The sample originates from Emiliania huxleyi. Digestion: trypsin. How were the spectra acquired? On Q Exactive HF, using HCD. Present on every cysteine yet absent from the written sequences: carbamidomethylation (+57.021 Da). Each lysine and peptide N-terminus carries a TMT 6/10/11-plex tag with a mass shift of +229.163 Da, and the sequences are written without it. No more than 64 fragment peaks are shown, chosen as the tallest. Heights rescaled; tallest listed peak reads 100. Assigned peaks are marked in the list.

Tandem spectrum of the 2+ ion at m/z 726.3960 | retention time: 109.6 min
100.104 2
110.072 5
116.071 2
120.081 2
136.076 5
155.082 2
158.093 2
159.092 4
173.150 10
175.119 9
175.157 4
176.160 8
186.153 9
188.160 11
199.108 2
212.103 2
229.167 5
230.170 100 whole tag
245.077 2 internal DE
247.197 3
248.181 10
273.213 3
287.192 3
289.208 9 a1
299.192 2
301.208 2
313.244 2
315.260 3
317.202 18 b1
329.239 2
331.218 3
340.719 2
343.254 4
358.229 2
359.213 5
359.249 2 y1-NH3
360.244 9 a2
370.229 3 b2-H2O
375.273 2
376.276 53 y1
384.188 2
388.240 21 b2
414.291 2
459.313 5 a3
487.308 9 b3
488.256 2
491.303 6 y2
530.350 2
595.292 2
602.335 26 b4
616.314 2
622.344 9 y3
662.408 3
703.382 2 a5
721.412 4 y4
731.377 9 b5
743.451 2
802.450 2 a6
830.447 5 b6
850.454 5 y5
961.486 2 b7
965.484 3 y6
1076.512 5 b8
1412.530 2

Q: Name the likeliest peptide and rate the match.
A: SAVDEVMDK [firm, 99%]

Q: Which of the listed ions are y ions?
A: y1, y2, y3, y4, y5 and y6.